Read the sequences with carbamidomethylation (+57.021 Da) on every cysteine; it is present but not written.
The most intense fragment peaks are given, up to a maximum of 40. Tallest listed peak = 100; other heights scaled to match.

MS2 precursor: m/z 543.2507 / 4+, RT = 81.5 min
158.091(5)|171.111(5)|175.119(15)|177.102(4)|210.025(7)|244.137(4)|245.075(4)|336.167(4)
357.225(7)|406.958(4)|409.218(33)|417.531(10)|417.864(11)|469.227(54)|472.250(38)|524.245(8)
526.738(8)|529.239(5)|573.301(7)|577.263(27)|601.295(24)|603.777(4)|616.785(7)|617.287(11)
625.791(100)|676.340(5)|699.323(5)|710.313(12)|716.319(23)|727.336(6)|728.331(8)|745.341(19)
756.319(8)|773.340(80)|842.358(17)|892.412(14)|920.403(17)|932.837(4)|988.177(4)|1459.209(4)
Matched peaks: 175.12 -> y1, 409.22 -> y3, 524.25 -> y4, 710.31 -> y6, 469.23 -> y8 2+, 526.74 -> y9 2+, 577.26 -> y10 2+, 625.79 -> y11 2+, 417.53 -> y11 3+, 699.32 -> y12 2+, 244.14 -> b2, 357.23 -> b3, 472.25 -> b4, 601.30 -> b5, 716.32 -> b6, 773.34 -> b7, 920.40 -> b8, 158.09 -> y1-NH3, 616.79 -> y11-H2O 2+, 756.32 -> b7-NH3, 573.30 -> a5, 745.34 -> a7, 892.41 -> a8, 245.08 -> int. DE, 417.86 -> y11 3+ isotope, 617.29 -> y11-H2O 2+ isotope
Suggested sequence: RSLDEN(deam)GFPTDARADDYAR
Probability correct: 98%
Alternatives: none close
Molecular formula: C90H136N28O35; Error: +0.6 ppm; Intensity explained: 87%; Bond coverage: 14 of 18; Precursor neutral mass: 2168.974 Da

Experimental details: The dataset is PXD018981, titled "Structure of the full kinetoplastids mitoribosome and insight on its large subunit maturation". The study's record names Leishmania tarentolae and Trypanosoma cruzi cruzi. Proteins were proteolysed with trypsin. These spectra were measured on Q Exactive.